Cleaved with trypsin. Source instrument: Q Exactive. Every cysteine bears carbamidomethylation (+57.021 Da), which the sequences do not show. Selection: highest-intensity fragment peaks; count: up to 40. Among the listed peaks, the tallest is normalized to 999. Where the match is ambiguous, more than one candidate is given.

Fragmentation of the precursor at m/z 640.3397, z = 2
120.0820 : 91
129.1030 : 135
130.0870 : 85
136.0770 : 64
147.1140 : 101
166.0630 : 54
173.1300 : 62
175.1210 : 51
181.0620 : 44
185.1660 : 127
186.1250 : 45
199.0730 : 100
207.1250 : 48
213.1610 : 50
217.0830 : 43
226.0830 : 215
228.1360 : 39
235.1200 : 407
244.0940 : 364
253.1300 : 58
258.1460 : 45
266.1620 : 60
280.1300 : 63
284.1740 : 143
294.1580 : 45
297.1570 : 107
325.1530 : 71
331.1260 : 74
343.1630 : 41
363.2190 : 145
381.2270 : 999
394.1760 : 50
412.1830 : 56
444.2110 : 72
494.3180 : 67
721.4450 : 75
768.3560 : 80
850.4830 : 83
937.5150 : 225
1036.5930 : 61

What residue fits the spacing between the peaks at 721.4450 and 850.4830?
Observed difference: 129.0380. Matching residue: glutamate (E). Residue mass: 129.0426.

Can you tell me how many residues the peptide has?
11 residues in total.

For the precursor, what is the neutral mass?
By the relation M = (m/z − 1.00728) × 2, M is 1278.665 Da.

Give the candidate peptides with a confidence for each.
ENVSENLIPHK (0.99)

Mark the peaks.
129.1030 -> y1-H2O | 130.0870 -> y1-NH3 | 147.1140 -> y1 | 199.0730 -> SE-H2O internal | 207.1250 -> PH-CO internal | 217.0830 -> SE internal | 226.0830 -> b2-H2O | 228.1360 -> NL internal | 235.1200 -> PH internal | 244.0940 -> b2 | 266.1620 -> y2-H2O | 284.1740 -> y2 | 325.1530 -> b3-H2O | 331.1260 -> SEN internal | 343.1630 -> b3 | 363.2190 -> y3-H2O | 381.2270 -> y3 | 412.1830 -> b4-H2O | 444.2110 -> SENL internal | 494.3180 -> y4 | 721.4450 -> y6 | 768.3560 -> b7-H2O | 850.4830 -> y7 | 937.5150 -> y8 | 1036.5930 -> y9

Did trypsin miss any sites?
There are none.

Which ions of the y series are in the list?
y1, y2, y3, y4, y6, y7, y8 and y9.